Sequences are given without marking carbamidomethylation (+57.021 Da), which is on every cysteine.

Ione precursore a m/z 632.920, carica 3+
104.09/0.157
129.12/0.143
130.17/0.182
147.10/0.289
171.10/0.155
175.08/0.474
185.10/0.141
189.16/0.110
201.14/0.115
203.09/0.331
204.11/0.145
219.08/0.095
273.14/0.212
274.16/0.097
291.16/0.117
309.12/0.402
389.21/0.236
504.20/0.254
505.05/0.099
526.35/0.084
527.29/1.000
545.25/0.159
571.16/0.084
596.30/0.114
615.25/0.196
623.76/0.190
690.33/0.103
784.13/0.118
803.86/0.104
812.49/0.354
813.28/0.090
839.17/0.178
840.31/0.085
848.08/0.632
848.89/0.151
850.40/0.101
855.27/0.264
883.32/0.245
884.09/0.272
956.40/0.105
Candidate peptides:
- MAAGNENEDDCWN[+0.9840]GKGK | 98%
Mods: deamidation on N13
Elemental formula: C75H113N23O31S2
Monoisotopic mass: 1895.7414 Da
Matched intensity: 46%
Cleavages seen: 10 of 16
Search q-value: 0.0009
Source protein: Glypican-4 (Gpc4, P51655)
Location: 413-429
Species: Mus musculus
Order taken from the database: N5-D10, G14-K15
Peak identities:
ion	m/z
y1	147.10
y2	204.11
y4	389.21
y5	504.20
y6	690.33
y7	850.40
y13^2+	784.13
y14^2+	812.49
y15^2+	848.08
y16^2+	883.32
b2	203.09
y1-H2O	129.12
b2-H2O	185.10
a2	175.08
immonium M	104.09
y5 isotope	505.05

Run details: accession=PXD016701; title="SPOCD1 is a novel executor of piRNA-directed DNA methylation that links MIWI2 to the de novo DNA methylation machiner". The sample material stems from Mus musculus. Sample details: material: foetal testis; time: embryonic day 16.5; genotype: wild type; treatment: benzonase; extract: anti-HA immunoprecipitation. Protein digestion was performed with trypsin. Acquired on Orbitrap Fusion Lumos with HCD. Expect fragment mass errors of up to 0.5 m/z.